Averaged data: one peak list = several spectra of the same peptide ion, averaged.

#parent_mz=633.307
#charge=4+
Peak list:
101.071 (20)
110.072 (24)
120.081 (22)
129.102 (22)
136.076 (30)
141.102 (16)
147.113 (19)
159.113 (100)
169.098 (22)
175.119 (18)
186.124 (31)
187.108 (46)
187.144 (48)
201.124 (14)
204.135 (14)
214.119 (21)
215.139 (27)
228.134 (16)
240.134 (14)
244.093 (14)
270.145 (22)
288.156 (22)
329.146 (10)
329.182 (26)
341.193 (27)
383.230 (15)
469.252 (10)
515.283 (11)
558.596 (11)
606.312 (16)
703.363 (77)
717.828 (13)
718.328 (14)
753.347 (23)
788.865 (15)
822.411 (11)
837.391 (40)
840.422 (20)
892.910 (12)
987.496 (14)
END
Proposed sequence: SVTLNVDQPAATC[Carbamidomethyl]WFHPHQHGK (confidence 0.99)
Formula: C112H164N34O32S
Matched intensity: 92%
From protein: Multicopper oxidase CueO (cueO, P36649)
Protein positions: 126-147
Taxon: Escherichia coli
Peak assignments: 159.113 a(2) | 703.363 y(6) | 187.144 TL-CO internal | 187.108 b(2) | 837.391 y(14)(2+) | 186.124 y(2)-H2O | 215.139 TL internal | 341.193 y(3) | 329.182 TLN internal | 110.072 immonium H | 753.347 y(12)(2+) | 120.081 immonium F | 270.145 b(3)-H2O | 288.156 b(3) | 129.102 y(1)-H2O | 169.098 b(2)-H2O | 214.119 NV internal | 840.422 y(7) | 101.071 immonium Q | 147.113 y(1) | 606.312 y(5) | 228.134 LN internal | 788.865 y(13)(2+) | 383.230 b(4)-H2O | 987.496 y(8) | 240.134 PAA internal | 244.093 DQ internal | 201.124 VT internal | 204.135 y(2) | 718.328 y(11)(2+)+i | 717.828 y(11)(2+) | 892.910 y(15)-NH3(2+) | 515.283 b(5) | 558.596 y(14)(3+) | 469.252 y(4) | 329.146 NVD internal

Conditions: This sample is of Escherichia coli origin. The spectra were recorded with HCD fragmentation.